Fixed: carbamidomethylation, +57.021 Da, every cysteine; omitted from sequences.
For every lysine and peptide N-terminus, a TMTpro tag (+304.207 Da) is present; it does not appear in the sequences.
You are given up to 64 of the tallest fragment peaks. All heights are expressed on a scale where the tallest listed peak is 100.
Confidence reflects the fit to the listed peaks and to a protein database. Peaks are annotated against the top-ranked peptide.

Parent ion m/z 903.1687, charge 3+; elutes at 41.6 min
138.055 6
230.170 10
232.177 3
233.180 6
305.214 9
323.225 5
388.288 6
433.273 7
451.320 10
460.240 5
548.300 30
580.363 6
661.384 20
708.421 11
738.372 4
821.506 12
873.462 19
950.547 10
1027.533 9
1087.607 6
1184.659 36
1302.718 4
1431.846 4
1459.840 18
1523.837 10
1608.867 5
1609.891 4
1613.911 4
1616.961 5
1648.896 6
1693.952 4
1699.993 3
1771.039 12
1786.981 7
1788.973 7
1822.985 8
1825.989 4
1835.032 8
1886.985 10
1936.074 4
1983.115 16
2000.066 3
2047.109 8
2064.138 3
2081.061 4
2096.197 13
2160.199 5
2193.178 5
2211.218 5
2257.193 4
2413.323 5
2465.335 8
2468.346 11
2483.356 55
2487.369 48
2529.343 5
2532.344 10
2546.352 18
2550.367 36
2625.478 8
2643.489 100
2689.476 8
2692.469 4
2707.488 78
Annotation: y1 +K at 451.32, y2 +E at 580.36, y3 +Q at 708.42, y4 +I at 821.51, y5 +E at 950.55, y6 +H at 1087.61, y7 +P at 1184.66, y8 +K at 1616.96, y10 +AM(+15.99) at 1835.03, y12 +PD at 2047.11, y13 +L at 2160.20, b1 +Q at 433.27, b2 +D at 548.30, b3 +L at 661.38, b5 +PD at 873.46, b8 +AM(+15.99)K at 1523.84, b11 +PHE at 1886.99, b12 +I at 2000.07, b14 +QE at 2257.19, y9-CH4SO at 1699.99, y10-CH4SO at 1771.04, y12-CH4SO at 1983.12, y13-CH4SO at 2096.20, y14-CH4SO at 2211.22, b7-CH4SO at 1027.53, b8-CH4SO at 1459.84, b10-CH4SO at 1693.95, b11-CH4SO at 1822.99, b12-CH4SO at 1936.07, b13-CH4SO at 2064.14, b14-CH4SO at 2193.18, parent at 2707.49, tag ion at 305.21
Ranked matches:
  QDLPDAM(+15.99)KPHEIQEK, 0.99
Modified residues: oxidation on M7; Chemical formula: C100[13C]21H198N24[15N]6O36S; Matched intensity: 50%; Bonds covered: 12 of 14; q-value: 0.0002; Protein's organism: Rattus norvegicus

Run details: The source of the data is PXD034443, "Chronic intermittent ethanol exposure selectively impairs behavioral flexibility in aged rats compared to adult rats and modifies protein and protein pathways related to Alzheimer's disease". Origin (species): Rattus norvegicus. Sample conditions: material: hippocampus; time: aged (70 weeks old at start); tmt mix: ethanol gavage and water gavage rats; fraction: 20. The digest was prepared with trypsin. Spectra were acquired on Q Exactive HF.